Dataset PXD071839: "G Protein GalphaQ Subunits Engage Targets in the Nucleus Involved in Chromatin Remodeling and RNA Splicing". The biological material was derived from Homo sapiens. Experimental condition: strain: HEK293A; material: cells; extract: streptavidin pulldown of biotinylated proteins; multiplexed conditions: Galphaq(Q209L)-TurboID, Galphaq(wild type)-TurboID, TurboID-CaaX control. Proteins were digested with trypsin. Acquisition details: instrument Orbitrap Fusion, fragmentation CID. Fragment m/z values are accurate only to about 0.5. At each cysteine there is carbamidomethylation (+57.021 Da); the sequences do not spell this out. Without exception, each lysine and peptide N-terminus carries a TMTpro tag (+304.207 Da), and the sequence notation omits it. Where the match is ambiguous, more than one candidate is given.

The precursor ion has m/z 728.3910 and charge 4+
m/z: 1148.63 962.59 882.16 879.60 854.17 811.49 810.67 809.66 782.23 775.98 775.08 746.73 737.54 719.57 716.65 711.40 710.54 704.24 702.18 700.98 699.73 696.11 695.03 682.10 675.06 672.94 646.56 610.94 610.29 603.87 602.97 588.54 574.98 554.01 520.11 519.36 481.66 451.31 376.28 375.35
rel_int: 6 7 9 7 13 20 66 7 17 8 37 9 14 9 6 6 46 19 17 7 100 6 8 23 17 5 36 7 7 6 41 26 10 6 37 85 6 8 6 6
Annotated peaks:
m/z 376.28: b_1
m/z 451.31: y_1
m/z 519.36: y_4++
m/z 554.01: y_5-H3PO4++
m/z 574.98: b_9++
m/z 588.54: y_11+++
m/z 602.97: y_5++
m/z 610.29: b_10++
m/z 646.56: y_6++
m/z 675.06: b_11++
m/z 682.10: y_7++
m/z 704.24: p-H3PO4++++
m/z 710.54: b_12++
m/z 746.73: y_8++ or y_17-H3PO4+++
m/z 775.08: b_13++
m/z 782.23: y_9++
m/z 810.67: b_14++
m/z 854.17: b_15++
m/z 882.16: y_11++
m/z 962.59: b_7
m/z 1148.63: b_9
Best candidate: ASLGSLEGEAEAEASS[+79.9663]PKGK
Assignment confidence: very likely, 95%
Modified residues: phosphorylation on S16
Calculated monoisotopic mass: 2909.5205 Da
Mass error: +4.9 ppm
Share of listed intensity explained: 64%
Cleavages seen: 11 of 19
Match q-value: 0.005
Source protein: Neuroblast differentiation-associated protein AHNAK (AHNAK, Q09666)
Precursor neutral mass: 2909.535 Da
Residues whose order the peaks leave open: S2-E7, G8-E9, P17-G19